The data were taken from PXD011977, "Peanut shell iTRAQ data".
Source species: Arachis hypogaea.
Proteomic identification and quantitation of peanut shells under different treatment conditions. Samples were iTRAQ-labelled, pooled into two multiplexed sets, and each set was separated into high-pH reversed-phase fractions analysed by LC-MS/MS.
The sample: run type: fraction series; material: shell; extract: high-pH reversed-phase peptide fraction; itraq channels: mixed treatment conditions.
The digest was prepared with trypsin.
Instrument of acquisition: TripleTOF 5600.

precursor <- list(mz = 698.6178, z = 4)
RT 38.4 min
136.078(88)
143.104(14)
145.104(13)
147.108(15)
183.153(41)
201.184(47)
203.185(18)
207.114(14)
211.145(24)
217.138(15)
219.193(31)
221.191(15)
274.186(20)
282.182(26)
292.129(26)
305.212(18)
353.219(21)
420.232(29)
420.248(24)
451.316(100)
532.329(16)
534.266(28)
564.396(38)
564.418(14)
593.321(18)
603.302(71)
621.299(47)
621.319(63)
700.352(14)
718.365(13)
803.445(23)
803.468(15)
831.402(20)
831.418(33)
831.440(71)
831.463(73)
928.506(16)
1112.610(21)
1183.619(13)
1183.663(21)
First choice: (itraq8)-DNSPLPIAAYQVSGEYSMIK(itraq8) - 0.90
PTMs: an iTRAQ 8-plex tag on the N-terminus and an iTRAQ 8-plex tag on K20; Chemical formula: C111[13C]14H199N29[15N]2O38S; Calculated mass: 2790.4723 Da; Mass error: -10.8 ppm; Backbone bonds with an ion: 9 of 19; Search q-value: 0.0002; Residues whose order the peaks leave open: N2-S3, I7-A8, Y10-M18
Peaks accounted for:
| m/z | ion |
|---|---|
| 136.08 | imm(Y) |
| 211.15 | PL internal |
| 274.19 | y2-NH3^2 |
| 282.18 | PIA internal |
| 292.13 | YQ internal |
| 305.21 | tag ion |
| 353.22 | PIAA internal |
| 420.23 | b1 |
| 451.32 | y1 |
| 564.40 | y2 |
| 593.32 | a3 |
| 603.30 | b3-H2O |
| 621.32 | b3 |
| 700.35 | b4-H2O |
| 718.37 | b4 |
| 831.44 | y12-H2O^2 |
| 831.46 | b5 |
| 928.51 | b6 |
| 1112.61 | b8 |
| 1183.66 | b9 |